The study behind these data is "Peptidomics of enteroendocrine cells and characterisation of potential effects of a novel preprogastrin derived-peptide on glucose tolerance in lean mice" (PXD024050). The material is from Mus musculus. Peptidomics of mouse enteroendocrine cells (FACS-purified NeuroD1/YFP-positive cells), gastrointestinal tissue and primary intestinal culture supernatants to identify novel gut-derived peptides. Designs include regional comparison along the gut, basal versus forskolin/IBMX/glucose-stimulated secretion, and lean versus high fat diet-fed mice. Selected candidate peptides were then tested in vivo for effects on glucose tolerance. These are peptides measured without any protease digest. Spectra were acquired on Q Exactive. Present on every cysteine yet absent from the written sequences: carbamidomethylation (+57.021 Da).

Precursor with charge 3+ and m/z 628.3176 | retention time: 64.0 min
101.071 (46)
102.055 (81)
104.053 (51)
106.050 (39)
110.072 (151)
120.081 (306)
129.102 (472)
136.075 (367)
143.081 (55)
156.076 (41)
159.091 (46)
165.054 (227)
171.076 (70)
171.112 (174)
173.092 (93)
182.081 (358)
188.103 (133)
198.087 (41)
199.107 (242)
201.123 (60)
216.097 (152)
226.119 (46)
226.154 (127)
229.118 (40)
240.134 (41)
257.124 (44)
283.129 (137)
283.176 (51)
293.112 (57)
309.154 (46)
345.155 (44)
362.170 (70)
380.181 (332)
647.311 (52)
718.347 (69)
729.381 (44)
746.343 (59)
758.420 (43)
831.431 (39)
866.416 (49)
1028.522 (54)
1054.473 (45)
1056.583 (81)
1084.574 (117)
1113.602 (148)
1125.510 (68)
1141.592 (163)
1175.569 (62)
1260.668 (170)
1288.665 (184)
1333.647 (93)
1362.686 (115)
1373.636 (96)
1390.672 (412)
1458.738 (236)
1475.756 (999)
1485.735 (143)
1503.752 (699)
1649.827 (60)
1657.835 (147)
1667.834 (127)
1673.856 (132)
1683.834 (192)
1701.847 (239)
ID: NTFGPKIAGMCRGIPTY
Reliability: 99%
Other candidates: nothing close
Monoisotopic mass: 1881.9230 Da
Mass error: +4.2 ppm
Explained intensity: 64%
Cleavages seen: 9 of 16
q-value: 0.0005
Neutral mass: 1881.931 Da
Annotation:
182.081  y1
283.129  y2
380.181  y3
866.416  y7
1054.473  y9
1125.510  y10
1667.834  y15
216.097  b2
758.420  b7
1333.647  b12
1390.672  b13
1503.752  b14
1701.847  b16
362.170  y3-H2O
1649.827  y15-H2O
198.087  b2-H2O
345.155  b3-H2O
1373.636  b13-NH3
1485.735  b14-H2O
1683.834  b16-H2O
188.103  a2
1475.756  a14
1673.856  a16
171.112  int(GI)
199.107  int(PT)
226.154  int(PK)
283.176  int(GPK)
104.053  imm(M)
120.081  imm(F)
136.075  imm(Y)